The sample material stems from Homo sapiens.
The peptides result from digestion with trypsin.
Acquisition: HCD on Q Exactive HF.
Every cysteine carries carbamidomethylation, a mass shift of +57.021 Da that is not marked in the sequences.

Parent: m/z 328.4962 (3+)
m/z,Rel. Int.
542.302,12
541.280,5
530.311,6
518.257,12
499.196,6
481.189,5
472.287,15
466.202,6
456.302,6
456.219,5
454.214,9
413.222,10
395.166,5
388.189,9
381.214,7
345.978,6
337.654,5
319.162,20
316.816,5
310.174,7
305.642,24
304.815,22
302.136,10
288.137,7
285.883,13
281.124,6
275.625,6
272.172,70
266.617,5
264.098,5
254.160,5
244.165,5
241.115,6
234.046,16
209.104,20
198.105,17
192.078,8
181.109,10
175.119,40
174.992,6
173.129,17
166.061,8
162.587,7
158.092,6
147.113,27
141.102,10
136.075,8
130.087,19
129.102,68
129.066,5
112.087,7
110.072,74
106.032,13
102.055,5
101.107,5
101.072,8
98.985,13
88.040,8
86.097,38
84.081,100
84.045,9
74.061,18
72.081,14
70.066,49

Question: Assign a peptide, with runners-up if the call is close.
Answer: AHAGEHAYK (confidence 99%)

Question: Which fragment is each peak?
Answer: 74.061 [y1^2], 84.045 [immonium E-H2O], 84.081 [immonium K-NH3], 101.107 [immonium K], 102.055 [immonium E], 110.072 [immonium H], 129.102 [y1-H2O], 130.087 [y1-NH3], 136.075 [immonium Y], 147.113 [y1], 181.109 [a2], 209.104 [b2], 302.136 [b6^2], 304.815 [y8^3], 310.174 [y2], 337.654 [b7^2], 381.214 [y3], 388.189 [y7^2], 395.166 [internal-HAGE], 466.202 [b5]